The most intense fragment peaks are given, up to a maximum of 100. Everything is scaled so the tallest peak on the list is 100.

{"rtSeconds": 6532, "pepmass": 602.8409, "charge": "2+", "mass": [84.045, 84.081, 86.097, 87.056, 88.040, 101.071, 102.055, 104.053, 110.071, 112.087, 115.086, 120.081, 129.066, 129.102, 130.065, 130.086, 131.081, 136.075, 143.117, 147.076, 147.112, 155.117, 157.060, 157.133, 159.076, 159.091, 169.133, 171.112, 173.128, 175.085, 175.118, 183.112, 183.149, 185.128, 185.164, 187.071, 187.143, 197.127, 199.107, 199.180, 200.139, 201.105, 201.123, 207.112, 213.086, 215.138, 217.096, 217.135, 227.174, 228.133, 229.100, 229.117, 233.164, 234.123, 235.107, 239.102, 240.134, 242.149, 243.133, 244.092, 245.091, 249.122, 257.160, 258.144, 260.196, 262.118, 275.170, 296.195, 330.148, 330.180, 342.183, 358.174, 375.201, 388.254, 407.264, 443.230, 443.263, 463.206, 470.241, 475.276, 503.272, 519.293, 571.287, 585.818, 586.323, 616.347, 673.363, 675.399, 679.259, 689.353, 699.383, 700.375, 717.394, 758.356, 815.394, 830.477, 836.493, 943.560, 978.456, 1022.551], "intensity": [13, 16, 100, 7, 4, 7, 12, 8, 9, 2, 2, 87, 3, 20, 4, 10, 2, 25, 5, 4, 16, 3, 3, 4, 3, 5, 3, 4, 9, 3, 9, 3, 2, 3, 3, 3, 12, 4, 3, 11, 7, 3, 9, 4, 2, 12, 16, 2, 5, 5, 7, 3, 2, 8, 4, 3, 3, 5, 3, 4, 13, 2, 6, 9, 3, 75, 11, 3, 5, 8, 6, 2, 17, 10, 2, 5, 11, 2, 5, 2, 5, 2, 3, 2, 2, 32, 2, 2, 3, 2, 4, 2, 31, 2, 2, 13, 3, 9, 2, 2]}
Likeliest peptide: FNLITPMIQK
ID confidence: very strong, 99%
Calculated monoisotopic mass: 1203.6686 Da
Bonds covered: 8 of 9
Taxon: Sparus aurata
Order not shown by the fragments: F1-N2
Peak annotations: [(147.112, "y1"), (275.170, "y2"), (388.254, "y3"), (519.293, "y4"), (616.347, "y5"), (717.394, "y6"), (830.477, "y7"), (943.560, "y8"), (262.118, "b2"), (375.201, "b3"), (129.102, "y1-H2O"), (130.086, "y1-NH3"), (257.160, "y2-H2O"), (258.144, "y2-NH3"), (699.383, "y6-H2O"), (245.091, "b2-NH3"), (358.174, "b3-NH3"), (234.123, "a2"), (171.112, "internal-TP-CO"), (187.143, "internal-IT-CO"), (197.127, "internal-IT-H2O"), (199.107, "internal-TP"), (199.180, "internal-LI-CO"), (200.139, "internal-NL-CO"), (201.105, "internal-PM-CO"), (215.138, "internal-IT"), (227.174, "internal-LI"), (228.133, "internal-NL"), (229.100, "internal-PM"), (242.149, "internal-IQ"), (330.148, "internal-TPM"), (342.183, "internal-PMI"), (443.230, "internal-ITPM"), (470.241, "internal-PMIQ"), (84.045, "Q-NH3 immonium"), (84.081, "K-NH3 immonium"), (86.097, "L/I immonium"), (87.056, "N immonium"), (101.071, "Q immonium"), (104.053, "M immonium"), (120.081, "F immonium")]

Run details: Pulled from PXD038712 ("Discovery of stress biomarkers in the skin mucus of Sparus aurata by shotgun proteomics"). This sample is of Sparus aurata origin. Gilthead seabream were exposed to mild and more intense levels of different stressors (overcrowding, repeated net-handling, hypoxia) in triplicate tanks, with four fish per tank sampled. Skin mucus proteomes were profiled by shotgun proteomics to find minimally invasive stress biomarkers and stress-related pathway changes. Experimental condition: material: skin mucus; treatment: hypoxia. Proteins were cut into peptides with trypsin. Analysis was carried out on Q Exactive.